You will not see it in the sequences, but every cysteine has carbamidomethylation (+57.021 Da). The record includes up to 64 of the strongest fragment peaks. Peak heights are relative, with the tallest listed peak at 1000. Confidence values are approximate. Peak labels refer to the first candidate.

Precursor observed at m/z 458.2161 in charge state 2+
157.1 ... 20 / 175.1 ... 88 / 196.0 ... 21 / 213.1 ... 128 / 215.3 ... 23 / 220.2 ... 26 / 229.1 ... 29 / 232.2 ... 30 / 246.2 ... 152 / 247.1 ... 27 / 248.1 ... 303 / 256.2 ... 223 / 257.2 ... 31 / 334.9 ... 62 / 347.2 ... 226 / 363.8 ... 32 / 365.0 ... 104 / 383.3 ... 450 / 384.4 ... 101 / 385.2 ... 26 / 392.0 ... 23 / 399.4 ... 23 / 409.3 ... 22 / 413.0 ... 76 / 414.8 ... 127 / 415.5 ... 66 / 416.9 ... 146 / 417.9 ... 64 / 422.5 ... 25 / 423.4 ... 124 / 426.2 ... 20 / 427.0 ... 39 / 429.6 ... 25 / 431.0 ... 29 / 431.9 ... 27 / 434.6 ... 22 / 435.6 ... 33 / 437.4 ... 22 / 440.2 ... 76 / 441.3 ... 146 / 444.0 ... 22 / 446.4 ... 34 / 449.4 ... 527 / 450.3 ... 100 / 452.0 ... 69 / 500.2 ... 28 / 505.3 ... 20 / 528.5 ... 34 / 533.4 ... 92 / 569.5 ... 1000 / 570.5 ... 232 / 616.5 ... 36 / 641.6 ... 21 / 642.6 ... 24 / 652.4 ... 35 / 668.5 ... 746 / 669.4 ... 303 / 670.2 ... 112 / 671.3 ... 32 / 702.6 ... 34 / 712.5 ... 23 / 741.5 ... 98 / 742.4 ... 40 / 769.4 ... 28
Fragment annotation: y1 at 175.1, a2 at 220.2, y2 at 246.2, b2 at 248.1, b3 at 347.2, y3 at 383.3, y3 isotope at 384.4, y6++ at 414.8, parent-H2O++ at 449.4, b4 at 533.4, y4 at 569.5, y4 isotope at 570.5, b5-H2O at 652.4, y5 at 668.5, y5 isotope at 669.4, b6 at 741.5, b6 isotope at 742.4
Rank 1: SCVWHAR
Assignment confidence: 99%
Mods: only the fixed ones; Molecular formula: C39H58N14O10S; Precursor error: -0.5 ppm; Backbone bonds with an ion: 6 of 6; Observed mass: 914.418 Da; Residues the ladder does not order: none

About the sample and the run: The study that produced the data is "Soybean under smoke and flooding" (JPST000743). The study asks how plant-derived smoke affects early growth of soybean and its tolerance to flooding. Soybean seedlings were treated with 2000 ppm plant-derived smoke or left untreated, with or without flooding stress, and roots including hypocotyl were analysed by gel-free/label-free proteomics and metabolomics. The sample: organism: Glycine max. The digesting enzyme was trypsin. Source instrument: LTQ Orbitrap. Expect fragment mass errors of up to 0.5 m/z.